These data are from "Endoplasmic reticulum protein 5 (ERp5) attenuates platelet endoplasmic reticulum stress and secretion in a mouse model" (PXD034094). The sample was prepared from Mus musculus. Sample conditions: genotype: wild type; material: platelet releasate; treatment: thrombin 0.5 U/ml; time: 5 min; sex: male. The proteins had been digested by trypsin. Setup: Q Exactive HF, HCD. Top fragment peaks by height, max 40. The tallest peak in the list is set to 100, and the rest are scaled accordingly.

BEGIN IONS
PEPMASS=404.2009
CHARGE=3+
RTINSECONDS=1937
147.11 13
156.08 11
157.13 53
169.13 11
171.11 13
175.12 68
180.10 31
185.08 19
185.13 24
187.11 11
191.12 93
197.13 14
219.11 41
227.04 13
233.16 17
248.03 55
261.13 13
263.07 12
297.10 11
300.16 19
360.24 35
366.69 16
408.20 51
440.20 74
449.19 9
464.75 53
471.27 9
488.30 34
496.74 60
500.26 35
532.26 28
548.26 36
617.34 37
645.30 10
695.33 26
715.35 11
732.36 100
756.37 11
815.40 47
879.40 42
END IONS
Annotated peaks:
mz,ion
175.12,y1 +R
360.24,y3 +GK
488.30,y4 +Q
617.34,y5 +E
732.36,y6 +D
366.69,y6^2+
879.40,y7 +M(ox)
440.20,y7^2+
496.74,y8^2+ +L
532.26,y9^2+ +A
219.11,b2 +FA
471.27,y4-NH3
300.16,y5-H2O^2+
815.40,y7-CH4SO
408.20,y7-CH4SO^2+
464.75,y8-CH4SO^2+
500.26,y9-CH4SO^2+
191.12,a2
157.13,internal AL-CO
185.13,internal AL
261.13,internal LM(ox)
263.07,internal M(ox)D
Leading candidate: FALM(ox)DEQGKR
How sure: 0.99
Not ruled out: none
Monoisotopic mass: 1209.5812 Da; Mass error: -0.3 ppm; Backbone bonds with an ion: 8 of 9; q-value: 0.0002; Order not shown by the fragments: G8-K9